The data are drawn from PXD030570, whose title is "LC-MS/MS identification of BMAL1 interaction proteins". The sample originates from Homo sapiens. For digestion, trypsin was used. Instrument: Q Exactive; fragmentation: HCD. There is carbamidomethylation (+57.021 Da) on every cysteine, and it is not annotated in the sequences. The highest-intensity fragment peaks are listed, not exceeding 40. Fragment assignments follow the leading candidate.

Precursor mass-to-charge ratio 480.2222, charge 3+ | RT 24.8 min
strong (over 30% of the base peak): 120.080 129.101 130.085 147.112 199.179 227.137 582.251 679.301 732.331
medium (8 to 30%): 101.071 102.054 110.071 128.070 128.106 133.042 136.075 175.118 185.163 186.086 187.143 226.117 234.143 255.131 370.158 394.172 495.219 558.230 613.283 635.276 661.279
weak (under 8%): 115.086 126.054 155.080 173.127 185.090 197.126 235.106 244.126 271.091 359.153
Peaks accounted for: {"147.112": "y1", "234.143": "y2", "394.172": "y3", "495.219": "y4", "582.251": "y5", "679.301": "y6", "255.131": "b2", "370.158": "b3", "613.283": "b5", "129.101": "y1-H2O", "130.085": "y1-NH3", "227.137": "a2", "185.090": "internal PS", "244.126": "internal DK", "359.153": "internal DKD", "102.054": "immonium E", "120.080": "immonium F", "133.042": "immonium C(cam)"}
Putative IDs:
1) (+26)-VEDKDFPSTCSK 0.90
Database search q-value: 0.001; Taxon: Homo sapiens